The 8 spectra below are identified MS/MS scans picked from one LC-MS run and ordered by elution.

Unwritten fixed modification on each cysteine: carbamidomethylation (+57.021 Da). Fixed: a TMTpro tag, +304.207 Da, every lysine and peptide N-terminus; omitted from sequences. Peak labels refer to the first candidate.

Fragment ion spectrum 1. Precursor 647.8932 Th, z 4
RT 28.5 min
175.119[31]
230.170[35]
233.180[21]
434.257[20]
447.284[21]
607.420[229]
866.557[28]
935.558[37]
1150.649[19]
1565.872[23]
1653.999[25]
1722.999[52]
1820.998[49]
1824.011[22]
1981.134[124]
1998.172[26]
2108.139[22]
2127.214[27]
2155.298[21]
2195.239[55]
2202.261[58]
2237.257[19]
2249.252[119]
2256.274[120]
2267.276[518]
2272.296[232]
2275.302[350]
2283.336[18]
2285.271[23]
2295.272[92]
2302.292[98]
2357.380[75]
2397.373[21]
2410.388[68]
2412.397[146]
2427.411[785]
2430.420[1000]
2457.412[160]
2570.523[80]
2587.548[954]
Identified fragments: 175.12 [y1 +R] | 607.42 [y2 +K] | 935.56 [y5 +VND] | 1723.00 [y9] | 2155.30 [y10 +K] | 434.26 [b1 +E] | 866.56 [b2 +K] | 1654.00 [b6]
Candidates:
* EKPKEEVNDKR (prob. 0.90)
Chemical formula: C89[13C]28H198N22[15N]8O33; Calculated monoisotopic mass: 2587.5440 Da; Bonds covered: 5 of 10; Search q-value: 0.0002; Observed mass: 2587.544 Da

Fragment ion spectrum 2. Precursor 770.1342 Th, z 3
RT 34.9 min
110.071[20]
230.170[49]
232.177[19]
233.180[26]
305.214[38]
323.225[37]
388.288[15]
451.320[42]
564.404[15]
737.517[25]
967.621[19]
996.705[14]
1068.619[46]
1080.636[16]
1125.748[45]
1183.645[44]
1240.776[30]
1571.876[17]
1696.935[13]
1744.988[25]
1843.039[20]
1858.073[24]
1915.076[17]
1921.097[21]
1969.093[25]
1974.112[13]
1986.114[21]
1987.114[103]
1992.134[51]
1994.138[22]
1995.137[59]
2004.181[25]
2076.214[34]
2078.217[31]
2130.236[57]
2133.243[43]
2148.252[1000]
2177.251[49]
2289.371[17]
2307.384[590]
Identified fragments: 451.32 [y1 +K] | 564.40 [y2 +L] | 996.71 [y3 +K] | 1125.75 [y4 +E] | 1240.78 [y5 +D] | 1571.88 [y8 +SED] | 737.52 [b1 +K] | 1068.62 [b4 +SED] | 1183.65 [b5 +D] | 1744.99 [b7 +EK] | 1858.07 [b8 +L] | 305.21 [tag ion]
Candidates:
* KSEDDEKLK (prob. 0.90)
Chemical formula: C77[13C]28H178N16[15N]8O31; Calculated monoisotopic mass: 2307.3792 Da; Bonds covered: 6 of 8; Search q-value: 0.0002; Observed mass: 2307.381 Da

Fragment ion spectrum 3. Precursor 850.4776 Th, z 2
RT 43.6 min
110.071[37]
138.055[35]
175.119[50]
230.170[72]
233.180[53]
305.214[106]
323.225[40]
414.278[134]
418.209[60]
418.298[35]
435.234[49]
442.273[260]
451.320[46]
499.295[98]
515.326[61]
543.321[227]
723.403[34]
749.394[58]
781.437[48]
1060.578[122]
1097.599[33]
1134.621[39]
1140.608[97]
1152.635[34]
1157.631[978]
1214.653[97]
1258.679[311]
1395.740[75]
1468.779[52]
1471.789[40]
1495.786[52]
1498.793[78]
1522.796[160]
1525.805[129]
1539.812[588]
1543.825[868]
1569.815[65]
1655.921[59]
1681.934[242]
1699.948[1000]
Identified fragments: 175.12 [y1 +R] | 435.23 [y3 +PY] | 749.39 [y7] | 1060.58 [y10 +PTI] | 1157.63 [y11 +P] | 1258.68 [y12 +T] | 442.27 [b1 +H] | 543.32 [b2 +T] | 1152.64 [b9] | 418.21 [y3-NH3] | 1140.61 [y11-NH3] | 1134.62 [b9-H2O] | 414.28 [a1] | 515.33 [a2] | 1699.95 [parent] | 110.07 [imm(H)] | 305.21 [tag ion]
Candidates:
* HTPPTIGGSLPYR (prob. 0.99)
Chemical formula: C71[13C]7H123N19[15N]2O21; Calculated monoisotopic mass: 1698.9378 Da; Bonds covered: 7 of 12; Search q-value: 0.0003; Observed mass: 1698.941 Da

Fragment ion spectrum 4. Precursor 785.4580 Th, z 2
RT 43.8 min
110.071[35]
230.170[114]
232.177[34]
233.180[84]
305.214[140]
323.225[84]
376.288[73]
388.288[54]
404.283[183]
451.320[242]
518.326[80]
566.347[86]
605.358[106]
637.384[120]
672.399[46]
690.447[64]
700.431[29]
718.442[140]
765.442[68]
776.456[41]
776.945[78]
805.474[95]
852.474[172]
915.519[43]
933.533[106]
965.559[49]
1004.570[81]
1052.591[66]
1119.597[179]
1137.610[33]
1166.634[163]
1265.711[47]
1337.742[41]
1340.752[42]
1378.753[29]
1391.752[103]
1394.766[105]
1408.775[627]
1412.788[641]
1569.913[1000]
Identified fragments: 451.32 [y1 +K] | 566.35 [y2 +D] | 637.38 [y3 +A] | 765.44 [y4 +Q] | 852.47 [y5 +S] | 965.56 [y6 +L] | 1052.59 [y7 +S] | 1166.63 [y8 +N] | 404.28 [b1 +V] | 518.33 [b2 +N] | 605.36 [b3 +S] | 718.44 [b4 +L] | 805.47 [b5 +S] | 933.53 [b6 +Q] | 1004.57 [b7 +A] | 1119.60 [b8 +D] | 700.43 [b4-H2O] | 915.52 [b6-H2O] | 376.29 [a1] | 690.45 [a4] | 776.46 [parent-H2O 2+] | 776.95 [parent-NH3 2+] | 1569.91 [parent] | 305.21 [tag ion]
Candidates:
* VNSLSQADK (prob. 0.99)
Chemical formula: C55[13C]14H118N14[15N]4O22; Calculated monoisotopic mass: 1568.9019 Da; Bonds covered: 8 of 8; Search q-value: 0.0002; Observed mass: 1568.901 Da

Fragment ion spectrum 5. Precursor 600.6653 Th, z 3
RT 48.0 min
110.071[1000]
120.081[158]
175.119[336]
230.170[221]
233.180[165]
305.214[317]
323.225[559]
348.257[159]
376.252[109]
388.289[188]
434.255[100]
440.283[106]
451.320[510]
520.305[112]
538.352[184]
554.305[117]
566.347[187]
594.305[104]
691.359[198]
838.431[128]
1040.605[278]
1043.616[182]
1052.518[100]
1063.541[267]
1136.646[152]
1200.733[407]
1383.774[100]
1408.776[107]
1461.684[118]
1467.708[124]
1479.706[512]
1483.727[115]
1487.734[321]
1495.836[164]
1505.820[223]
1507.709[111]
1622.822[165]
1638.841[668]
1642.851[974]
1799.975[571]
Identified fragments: 175.12 [y1 +R] | 434.26 [y4 2+ +EMK] | 376.25 [b1 +A] | 691.36 [b4 +ADE] | 348.26 [a1] | 1799.98 [parent] | 305.21 [tag ion]
Candidates:
* AADELEEMKR (prob. 0.90)
Chemical formula: C64[13C]14H132N16[15N]4O25S; Calculated monoisotopic mass: 1798.9744 Da; Bonds covered: 4 of 9; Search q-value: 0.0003; Observed mass: 1798.974 Da

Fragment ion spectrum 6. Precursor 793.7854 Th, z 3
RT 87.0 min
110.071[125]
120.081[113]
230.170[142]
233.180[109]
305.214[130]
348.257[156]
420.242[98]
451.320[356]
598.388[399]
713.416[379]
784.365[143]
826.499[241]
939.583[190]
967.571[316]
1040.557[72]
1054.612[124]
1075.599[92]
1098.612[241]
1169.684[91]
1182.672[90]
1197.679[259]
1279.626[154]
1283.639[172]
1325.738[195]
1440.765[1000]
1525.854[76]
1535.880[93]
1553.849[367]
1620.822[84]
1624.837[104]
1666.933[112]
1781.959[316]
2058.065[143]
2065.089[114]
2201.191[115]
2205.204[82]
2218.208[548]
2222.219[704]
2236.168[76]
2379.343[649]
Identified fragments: 451.32 [y1 +K] | 598.39 [y2 +F] | 713.42 [y3 +D] | 826.50 [y4 +L] | 939.58 [y5 +L] | 1054.61 [y6 +D] | 1182.67 [y7 +Q] | 420.24 [b1 +D] | 967.57 [b3 +KD] | 1098.61 [b4 +M] | 1197.68 [b5 +V] | 1325.74 [b6 +Q] | 1440.77 [b7 +D] | 1553.85 [b8 +L] | 1666.93 [b9 +L] | 1781.96 [b10 +D] | 1169.68 [a5] | 1525.85 [a8] | 2379.34 [parent] | 120.08 [imm(F)] | 305.21 [tag ion]
Candidates:
* DKDMVQDLLDFK (prob. 0.99)
Chemical formula: C88[13C]21H178N18[15N]6O31S; Calculated monoisotopic mass: 2378.3337 Da; Bonds covered: 10 of 11; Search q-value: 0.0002; Observed mass: 2378.334 Da

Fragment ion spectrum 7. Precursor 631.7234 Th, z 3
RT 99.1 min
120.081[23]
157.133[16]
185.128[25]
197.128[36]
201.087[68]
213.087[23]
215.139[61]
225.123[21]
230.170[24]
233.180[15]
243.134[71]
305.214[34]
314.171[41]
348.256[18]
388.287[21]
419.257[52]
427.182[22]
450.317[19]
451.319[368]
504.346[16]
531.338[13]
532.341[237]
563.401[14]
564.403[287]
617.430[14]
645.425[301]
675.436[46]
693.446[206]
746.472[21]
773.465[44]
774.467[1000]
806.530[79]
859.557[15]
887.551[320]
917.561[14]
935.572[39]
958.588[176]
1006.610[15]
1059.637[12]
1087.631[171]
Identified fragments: 451.32 [y1 +K] | 564.40 [y2 +L] | 693.45 [y3 +E] | 806.53 [y4 +L] | 935.57 [y5 +E] | 1006.61 [y6 +A] | 419.26 [b1 +N] | 532.34 [b2 +L] | 645.43 [b3 +I] | 774.47 [b4 +E] | 887.55 [b5 +L] | 958.59 [b6 +A] | 1087.63 [b7 +E] | 675.44 [y3-H2O] | 917.56 [y5-H2O] | 504.35 [a2] | 617.43 [a3] | 746.47 [a4] | 859.56 [a5] | 1059.64 [a7] | 157.13 [internal LA-CO] | 185.13 [internal LA] | 201.09 [internal AE] | 215.14 [internal IE-CO] | 225.12 [internal IE-H2O] | 243.13 [internal IE] | 314.17 [internal ELA] | 305.21 [tag ion]
Candidates:
* NLIELAELELK (prob. 0.99)
Chemical formula: C74[13C]14H151N15[15N]4O25; Calculated monoisotopic mass: 1892.1480 Da; Bonds covered: 10 of 10; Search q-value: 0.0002; Observed mass: 1892.148 Da

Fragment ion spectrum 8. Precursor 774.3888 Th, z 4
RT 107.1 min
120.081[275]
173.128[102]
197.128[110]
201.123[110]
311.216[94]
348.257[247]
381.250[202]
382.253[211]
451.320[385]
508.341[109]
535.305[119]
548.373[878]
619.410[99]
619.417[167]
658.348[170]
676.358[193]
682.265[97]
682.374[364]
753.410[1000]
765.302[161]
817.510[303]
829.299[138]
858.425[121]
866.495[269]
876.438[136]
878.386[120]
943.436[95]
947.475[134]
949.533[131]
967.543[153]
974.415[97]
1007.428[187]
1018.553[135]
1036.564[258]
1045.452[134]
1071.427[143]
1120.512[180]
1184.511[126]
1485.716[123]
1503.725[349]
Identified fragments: 682.27 [y5] | 829.30 [y6 +M[+15.9949]] | 1071.43 [y8 +EI] | 1184.51 [y9 +L] | 535.31 [b2 +ET] | 682.37 [b3 +F] | 753.41 [b4 +A] | 866.50 [b5 +L] | 967.54 [b6 +T] | 765.30 [y6-CH4SO] | 878.39 [y7-CH4SO] | 1007.43 [y8-CH4SO] | 1120.51 [y9-CH4SO] | 949.53 [b6-H2O] | 1036.56 [b7-H2O] | 120.08 [imm(F)]
Candidates:
* ETFALTSLETVTEALLEIM[+15.9949]EACM[+15.9949]R (prob. 0.90)
Chemical formula: C126[13C]7H221N29[15N]2O46S3; Calculated monoisotopic mass: 3093.5245 Da; Bonds covered: 9 of 23; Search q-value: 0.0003; Observed mass: 3093.526 Da

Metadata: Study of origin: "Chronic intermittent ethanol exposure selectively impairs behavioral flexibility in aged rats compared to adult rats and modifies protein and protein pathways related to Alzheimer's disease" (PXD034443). Organism of origin: Rattus norvegicus. For digestion, trypsin was used. The spectra were recorded on Q Exactive HF.